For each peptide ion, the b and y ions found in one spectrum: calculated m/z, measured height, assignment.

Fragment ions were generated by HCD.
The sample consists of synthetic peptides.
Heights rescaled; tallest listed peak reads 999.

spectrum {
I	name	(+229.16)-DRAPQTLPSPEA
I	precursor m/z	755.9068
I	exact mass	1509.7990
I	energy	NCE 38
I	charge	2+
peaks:
219.098 : 110 (y2); 316.150 : 999 (y3);
345.197 : 110 (b1); 403.182 : 130 (y4);
449.751 : 440 (b6 2+); 500.235 : 70 (y5);
501.298 : 180 (b2); 506.293 : 320 (b7 2+);
554.819 : 130 (b8 2+); 572.335 : 70 (b3);
598.335 : 140 (b9 2+); 669.388 : 30 (b4);
711.383 : 50 (b11 2+); 797.447 : 70 (b5);
898.494 : 180 (b6); 1011.578 : 130 (b7);
1166.616 : 30 (y11); 1195.663 : 50 (b9)
}

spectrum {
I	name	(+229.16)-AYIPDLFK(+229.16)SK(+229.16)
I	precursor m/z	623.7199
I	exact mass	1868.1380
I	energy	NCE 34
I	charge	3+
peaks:
301.207 : 140 (b1); 376.276 : 50 (y1);
410.786 : 50 (y3 2+); 463.308 : 80 (y2);
464.271 : 160 (b2); 484.321 : 60 (y4 2+);
540.863 : 999 (y5 2+); 577.355 : 270 (b3);
598.376 : 10 (y6 2+); 646.903 : 450 (y7 2+);
703.445 : 80 (y8 2+); 703.926 : 110 (b8 2+);
784.976 : 80 (y9 2+); 789.434 : 240 (b5);
1292.798 : 30 (y7)
}

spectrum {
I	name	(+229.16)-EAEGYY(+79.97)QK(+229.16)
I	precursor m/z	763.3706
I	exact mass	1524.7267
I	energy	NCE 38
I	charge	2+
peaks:
359.213 : 999 (b1); 376.276 : 789 (y1);
430.250 : 529 (b2); 504.334 : 340 (y2);
559.292 : 789 (b3); 616.314 : 280 (b4);
747.364 : 280 (y3); 779.377 : 340 (b5);
910.427 : 110 (y4); 967.449 : 609 (y5);
1022.407 : 110 (b6); 1096.491 : 110 (y6);
1150.466 : 140 (b7); 1167.528 : 320 (y7)
}

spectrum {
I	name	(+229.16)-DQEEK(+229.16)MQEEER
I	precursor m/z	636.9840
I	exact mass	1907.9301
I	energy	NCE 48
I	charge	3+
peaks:
175.119 : 999 (y1); 304.162 : 769 (y2);
345.197 : 549 (b1); 433.204 : 200 (y3);
473.256 : 210 (b2); 544.803 : 320 (b5 2+);
562.247 : 70 (y4); 589.805 : 40 (y7 2+);
602.298 : 230 (b3); 610.323 : 100 (b6 2+);
654.327 : 20 (y8 2+); 674.353 : 80 (b7 2+);
690.305 : 70 (y5); 718.848 : 10 (y9 2+);
731.341 : 200 (b4); 738.874 : 40 (b8 2+);
782.877 : 40 (y10 2+); 803.395 : 20 (b9 2+);
821.346 : 80 (y6); 867.916 : 20 (b10 2+)
}

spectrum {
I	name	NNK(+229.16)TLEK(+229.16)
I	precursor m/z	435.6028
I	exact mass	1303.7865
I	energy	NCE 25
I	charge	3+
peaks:
229.093 : 126 (b2); 293.679 : 389 (b3 2+);
309.705 : 42 (y3 2+); 344.203 : 126 (b4 2+);
376.276 : 421 (y1); 400.745 : 53 (b5 2+);
505.318 : 999 (y2); 538.858 : 179 (y5 2+);
586.351 : 74 (b3); 618.402 : 252 (y3);
687.399 : 53 (b4); 719.450 : 210 (y4)
}

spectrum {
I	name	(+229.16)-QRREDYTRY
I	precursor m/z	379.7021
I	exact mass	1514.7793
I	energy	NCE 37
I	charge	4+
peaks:
182.081 : 40 (y1); 224.149 : 100 (b3 3+);
257.669 : 60 (b2 2+); 267.163 : 140 (b4 3+);
305.505 : 879 (b5 3+); 335.719 : 60 (b3 2+);
338.182 : 240 (y2); 358.229 : 100 (b1);
359.859 : 10 (b6 3+); 393.542 : 40 (b7 3+);
439.230 : 999 (y3); 457.754 : 100 (b5 2+);
501.736 : 30 (y7 2+); 514.330 : 50 (b2);
539.286 : 20 (b6 2+); 589.809 : 70 (b7 2+);
602.293 : 490 (y4); 717.320 : 60 (y5);
846.363 : 30 (y6)
}

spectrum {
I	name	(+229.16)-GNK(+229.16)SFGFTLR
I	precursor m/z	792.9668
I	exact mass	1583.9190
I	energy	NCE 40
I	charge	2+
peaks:
175.119 : 999 (y1); 287.192 : 120 (b1);
288.203 : 160 (y2); 389.251 : 60 (y3);
401.235 : 150 (b2); 496.800 : 120 (b5 2+);
525.311 : 270 (b6 2+); 536.319 : 60 (y4);
592.853 : 40 (y8 2+); 593.341 : 160 (y5);
598.845 : 370 (b7 2+); 649.369 : 350 (b8 2+);
649.875 : 190 (y9 2+); 705.911 : 120 (b9 2+);
740.409 : 130 (y6); 758.492 : 100 (b3);
827.441 : 140 (y7); 845.525 : 120 (b4);
992.593 : 70 (b5); 1049.614 : 150 (b6);
1184.699 : 60 (y8); 1196.683 : 130 (b7);
1297.730 : 90 (b8); 1298.742 : 80 (y9)
}

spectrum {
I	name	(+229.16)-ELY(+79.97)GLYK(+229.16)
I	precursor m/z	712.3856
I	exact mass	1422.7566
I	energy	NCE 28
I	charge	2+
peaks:
359.213 : 999 (b1); 376.276 : 659 (y1);
472.297 : 350 (b2); 539.339 : 340 (y2);
652.423 : 90 (y3); 709.445 : 300 (y4);
715.327 : 230 (b3); 772.348 : 60 (b4);
885.432 : 240 (b5); 952.474 : 170 (y5);
1048.495 : 240 (b6); 1065.558 : 390 (y6)
}

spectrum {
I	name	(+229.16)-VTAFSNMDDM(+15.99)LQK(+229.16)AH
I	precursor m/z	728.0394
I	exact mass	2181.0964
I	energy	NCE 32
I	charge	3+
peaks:
156.077 : 999 (y1); 227.114 : 260 (y2);
292.690 : 70 (y3 2+); 329.239 : 170 (b1);
356.719 : 50 (y4 2+); 413.261 : 100 (y5 2+);
430.286 : 90 (b2); 486.779 : 120 (y6 2+);
501.323 : 270 (b3); 544.292 : 130 (y7 2+);
584.372 : 280 (y3); 648.392 : 370 (b4);
712.430 : 280 (y4); 735.424 : 250 (b5);
767.863 : 50 (y11 2+); 825.514 : 130 (y5);
849.467 : 380 (b6); 978.502 : 160 (b13 2+);
980.507 : 130 (b7); 1014.021 : 160 (b14 2+);
1095.534 : 150 (b8); 1202.604 : 30 (y8);
1210.561 : 200 (b9); 1357.597 : 50 (b10);
1470.681 : 30 (b11)
}